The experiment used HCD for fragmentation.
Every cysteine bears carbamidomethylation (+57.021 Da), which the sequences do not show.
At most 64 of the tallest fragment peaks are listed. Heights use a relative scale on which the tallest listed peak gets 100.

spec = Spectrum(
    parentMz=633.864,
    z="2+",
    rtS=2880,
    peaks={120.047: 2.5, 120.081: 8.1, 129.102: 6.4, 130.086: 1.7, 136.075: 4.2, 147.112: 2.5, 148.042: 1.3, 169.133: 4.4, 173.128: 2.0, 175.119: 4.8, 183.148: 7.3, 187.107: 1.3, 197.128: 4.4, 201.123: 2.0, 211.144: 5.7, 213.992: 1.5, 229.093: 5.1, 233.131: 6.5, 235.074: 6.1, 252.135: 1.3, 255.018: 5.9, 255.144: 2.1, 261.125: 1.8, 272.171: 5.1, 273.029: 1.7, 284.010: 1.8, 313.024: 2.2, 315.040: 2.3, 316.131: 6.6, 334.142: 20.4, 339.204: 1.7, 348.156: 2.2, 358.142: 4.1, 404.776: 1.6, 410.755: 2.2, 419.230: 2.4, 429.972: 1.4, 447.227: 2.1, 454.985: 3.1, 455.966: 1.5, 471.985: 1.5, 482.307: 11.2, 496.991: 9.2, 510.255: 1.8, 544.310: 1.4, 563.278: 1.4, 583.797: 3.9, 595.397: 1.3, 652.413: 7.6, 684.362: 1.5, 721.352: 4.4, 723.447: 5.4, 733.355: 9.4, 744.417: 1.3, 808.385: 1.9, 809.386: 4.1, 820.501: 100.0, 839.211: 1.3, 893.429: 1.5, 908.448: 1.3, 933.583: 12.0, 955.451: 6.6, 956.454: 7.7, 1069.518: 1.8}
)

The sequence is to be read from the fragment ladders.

The 2+ precursor at m/z 633.864 corresponds to a neutral mass of 1265.713 Da.

Here is the y series, read from the C-terminus and starting from water plus a proton (19.018):
y1 175.119: +156.101 = R
y2 272.171: +97.052 = P
y4 482.307: +210.136 = a mass that would fit L/I + P
y5 595.397: +113.090 = L/I
y6 652.413: +57.016 = G
y7 723.447: +71.034 = A
y8 820.501: +97.054 = P
y9 933.583: +113.082 = L/I
From the last y ion to the whole peptide (MH+): 333.14 = a mass that would fit F + W

The b series is read from the N-terminus and starts from a proton (1.007):
b2 187.107: +186.100 = a mass that would fit S + V
b3 334.142: +147.035 = M(+15.99)
b4 447.227: +113.085 = L/I

Result: <186.100>M(+15.99)LPAGL<210.136>PR, incomplete where a mass is shown. Each L may be isoleucine.

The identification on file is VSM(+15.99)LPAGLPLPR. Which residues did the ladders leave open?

186.100: VS, 186.100 by calculation
210.136: PL, 210.137 by calculation
Total: 1265.717 Da calculated, 1265.713 Da from the precursor.

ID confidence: 99%
Explained peaks: 175.119 y1, 183.148 LP-28 internal, 187.107 b2, 211.144 LP internal, 233.131 M(+15.99)L-28 internal, 235.074 SM(+15.99) internal, 255.144 y2-17, 261.125 M(+15.99)L internal, 272.171 y2, 316.131 b3-18, 334.142 b3, 339.204 LPAG internal, 348.156 SM(+15.99)L internal, 410.755 y8(2+), 419.230 a4, 447.227 b4, 482.307 y4, 595.397 y5, 652.413 y6, 723.447 y7, 820.501 y8, 933.583 y9